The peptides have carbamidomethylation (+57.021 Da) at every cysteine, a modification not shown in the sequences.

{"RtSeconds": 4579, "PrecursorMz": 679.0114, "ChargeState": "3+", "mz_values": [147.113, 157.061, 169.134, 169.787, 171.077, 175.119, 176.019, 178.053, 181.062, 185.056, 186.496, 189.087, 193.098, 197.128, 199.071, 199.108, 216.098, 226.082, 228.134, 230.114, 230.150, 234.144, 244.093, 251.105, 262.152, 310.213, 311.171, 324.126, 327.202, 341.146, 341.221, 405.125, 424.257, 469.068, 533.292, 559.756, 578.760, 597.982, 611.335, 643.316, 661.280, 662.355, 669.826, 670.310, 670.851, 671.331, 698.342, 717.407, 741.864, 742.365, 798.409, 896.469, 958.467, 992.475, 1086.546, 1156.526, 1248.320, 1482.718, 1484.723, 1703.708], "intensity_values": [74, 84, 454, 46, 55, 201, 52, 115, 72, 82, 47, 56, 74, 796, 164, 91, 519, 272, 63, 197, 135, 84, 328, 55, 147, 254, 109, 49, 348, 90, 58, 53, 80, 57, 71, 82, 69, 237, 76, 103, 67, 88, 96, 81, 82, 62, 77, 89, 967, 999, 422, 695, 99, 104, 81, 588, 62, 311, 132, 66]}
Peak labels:
m/z 147.113: y1 +K
m/z 234.144: y2 +S
m/z 199.108: y3(2+) +Y
m/z 1156.526: y10
m/z 578.760: y10(2+)
m/z 1482.718: y13 +PTK
m/z 741.864: y13(2+)
m/z 798.409: y14(2+) +I
m/z 896.469: y16(2+) +PV
m/z 597.982: y16(3+)
m/z 244.093: b2 +NE
m/z 341.146: b3 +P
m/z 226.082: b2-H2O
m/z 216.098: a2
m/z 169.134: PV-CO internal
m/z 197.128: PV internal
m/z 230.150: TK internal
m/z 310.213: PVI internal
m/z 327.202: PTK internal
m/z 424.257: PTKP internal
m/z 742.365: y13(2+) iso1
Proposed peptide: NEPVIPTKPSSSQWSYSK
Estimated confidence: high, 99%
Lower-ranked matches: none in contention
Monoisotopic mass: 2034.0058 Da
Intensity explained: 70%
Bonds covered: 8 of 17
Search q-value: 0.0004
Species: Saccharomyces cerevisiae
Residues whose order the peaks leave open: N1-E2, P6-K8, P9-S15

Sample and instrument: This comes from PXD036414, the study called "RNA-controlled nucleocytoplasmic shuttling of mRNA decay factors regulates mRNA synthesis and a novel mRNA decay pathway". Sample from Saccharomyces cerevisiae. Sample conditions: treatment: anti-FLAG pull-down (bait Xrn1-FLAG); extract: SDS-PAGE in-gel tryptic digest. Digest: trypsin. Note that the data were acquired on Q Exactive with HCD fragmentation.